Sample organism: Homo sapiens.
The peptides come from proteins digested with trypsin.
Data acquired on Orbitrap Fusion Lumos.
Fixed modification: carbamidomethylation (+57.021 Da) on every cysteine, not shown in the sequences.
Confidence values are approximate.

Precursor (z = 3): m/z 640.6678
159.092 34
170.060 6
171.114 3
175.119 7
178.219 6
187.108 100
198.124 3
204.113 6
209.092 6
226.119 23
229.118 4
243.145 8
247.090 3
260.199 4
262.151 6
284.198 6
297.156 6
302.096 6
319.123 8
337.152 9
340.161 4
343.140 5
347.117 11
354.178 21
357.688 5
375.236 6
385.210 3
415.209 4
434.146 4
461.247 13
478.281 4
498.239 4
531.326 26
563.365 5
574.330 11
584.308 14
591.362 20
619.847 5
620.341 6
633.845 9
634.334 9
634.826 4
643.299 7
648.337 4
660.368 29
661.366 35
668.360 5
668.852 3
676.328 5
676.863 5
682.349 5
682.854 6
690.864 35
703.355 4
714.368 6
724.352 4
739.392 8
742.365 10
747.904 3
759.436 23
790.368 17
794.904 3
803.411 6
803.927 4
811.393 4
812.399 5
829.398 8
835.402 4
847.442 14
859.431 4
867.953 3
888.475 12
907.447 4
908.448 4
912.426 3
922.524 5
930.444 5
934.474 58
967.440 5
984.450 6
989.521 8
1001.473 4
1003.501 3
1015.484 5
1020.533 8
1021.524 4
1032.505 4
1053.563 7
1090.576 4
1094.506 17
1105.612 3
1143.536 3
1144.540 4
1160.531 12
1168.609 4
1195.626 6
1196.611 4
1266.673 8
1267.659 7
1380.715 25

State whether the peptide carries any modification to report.
No, there is none to report.

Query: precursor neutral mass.
1918.982 Da [(m/z − 1.00728) × 3].

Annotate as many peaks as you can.
187.11 y2
690.86 b13++
1380.72 b13
354.18 internal PQQ
591.36 b6
584.31 b11++
633.85 b12++
1266.67 b12
739.39 b14++
1053.56 b10
803.41 b15++
284.20 b3
682.85 b13-NH3++ 13C
297.16 y3-H2O
676.33 internal PPHMNV
563.37 a6
922.52 b9
682.35 b13-NH3++
340.16 internal NPQ
907.45 b17-NH3++
794.90 b15-NH3++
171.11 b2

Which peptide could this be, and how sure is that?
IGLLGHPPHMNVNPQQPA
Confidence: very strong, 99%
Likely co-fragmented peptide: WRGENVSTTEVEGVLSR (3+), giving y1 175.12, y2 262.15, y3 375.24, y5 531.33, b5 643.30, y6 660.37, b6 742.37, y7 759.44, b7 829.40, y8 888.48, b8 930.44, y9 989.52, y10 1090.58, b10 1160.53